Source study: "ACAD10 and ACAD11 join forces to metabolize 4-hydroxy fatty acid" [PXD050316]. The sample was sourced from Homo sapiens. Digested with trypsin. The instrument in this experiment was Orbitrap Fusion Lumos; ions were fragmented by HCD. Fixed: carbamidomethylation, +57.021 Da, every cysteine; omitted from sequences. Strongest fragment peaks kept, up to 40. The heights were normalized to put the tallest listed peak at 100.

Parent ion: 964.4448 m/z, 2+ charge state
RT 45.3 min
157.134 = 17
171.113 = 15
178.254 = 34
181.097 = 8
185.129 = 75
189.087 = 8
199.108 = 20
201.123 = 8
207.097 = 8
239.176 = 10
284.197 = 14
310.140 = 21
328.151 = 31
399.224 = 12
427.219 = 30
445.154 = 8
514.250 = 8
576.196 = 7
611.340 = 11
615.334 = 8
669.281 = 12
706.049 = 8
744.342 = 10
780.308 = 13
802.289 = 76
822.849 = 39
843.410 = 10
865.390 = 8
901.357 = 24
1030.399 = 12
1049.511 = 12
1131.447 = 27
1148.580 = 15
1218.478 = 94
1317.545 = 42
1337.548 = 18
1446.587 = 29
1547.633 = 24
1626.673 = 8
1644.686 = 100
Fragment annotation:
207.10	y2+
445.15	y4+
576.20	y5+
802.29	y7+
901.36	y8+
1030.40	y9+
1131.45	y10+
1218.48	y11+
1317.55	y12+
1446.59	y13+
1547.63	y14+
1644.69	y15+
185.13	b2+
284.20	b3+
611.34	b6+
189.09	y2-H2O+
1626.67	y15-H2O+
157.13	a2+
171.11	int AV
181.10	int PT-H2O
199.11	int PT
310.14	int PTE-H2O
328.15	int PTE
427.22	int VPTE
514.25	int PTEVS
Interpretation: LAVPTEVSTEVPEMDTST with a sodium ion in place of a proton (+21.982 Da); the site is not settled (high, 90%)
Protein: Zinc finger protein 593 (ZNF593, O00488) | Location: 117-134 | Protein's organism: Homo sapiens | Neutral mass: 1926.875 Da